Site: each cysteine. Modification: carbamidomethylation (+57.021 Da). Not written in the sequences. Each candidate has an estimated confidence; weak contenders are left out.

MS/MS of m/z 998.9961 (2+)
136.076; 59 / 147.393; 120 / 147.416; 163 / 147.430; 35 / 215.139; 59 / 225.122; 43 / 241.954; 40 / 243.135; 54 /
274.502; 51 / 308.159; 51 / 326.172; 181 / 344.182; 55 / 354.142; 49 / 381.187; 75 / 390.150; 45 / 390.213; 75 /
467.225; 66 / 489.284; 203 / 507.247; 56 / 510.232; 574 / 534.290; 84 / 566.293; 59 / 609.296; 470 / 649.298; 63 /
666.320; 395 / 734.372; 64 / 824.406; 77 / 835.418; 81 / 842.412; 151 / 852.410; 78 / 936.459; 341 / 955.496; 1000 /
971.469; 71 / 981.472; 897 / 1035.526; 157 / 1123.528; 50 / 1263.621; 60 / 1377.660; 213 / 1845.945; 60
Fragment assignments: {"534.290": "y5+", "835.418": "y8+ +TAE", "936.459": "y9+ +T", "1035.526": "y10+ +V", "1377.660": "y13+ +NNN", "243.135": "b2+ +EL", "344.182": "b3+ +T", "507.247": "b4+ +Y", "734.372": "b6+ +LN", "1263.621": "b11+", "566.293": "y11-H2O++", "225.122": "b2-H2O+", "326.172": "b3-H2O+", "215.139": "a2+", "136.076": "imm Y"}
Candidates: {"ELTYLNNNVTTAETTNAK": "firm, 99%"}
Chemical formula: C84H137N23O33; Monoisotopic mass: 1995.9749 Da; Error: +1.4 ppm; Backbone bonds with an ion: 10 of 17; Protein match: Inorganic phosphate cotransporter (LOC113492003, A0A7E5V9V4); Species: Trichoplusia ni; Observed mass: 1995.978 Da; Order not shown by the fragments: E1-L2, A12-E13, T14-K18

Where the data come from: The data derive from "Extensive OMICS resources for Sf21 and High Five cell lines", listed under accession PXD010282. The study's record names Spodoptera frugiperda and Trichoplusia ni. Experimental condition: strain: High Five; material: cells; extract: tryptic peptides, high pH reversed-phase prefractionated; method: MaxQuant Andromeda peak list, HCD FTMS. The protease used was trypsin. Peaks come from MaxQuant's processed lists, in which most multiply charged fragments are given as 1+.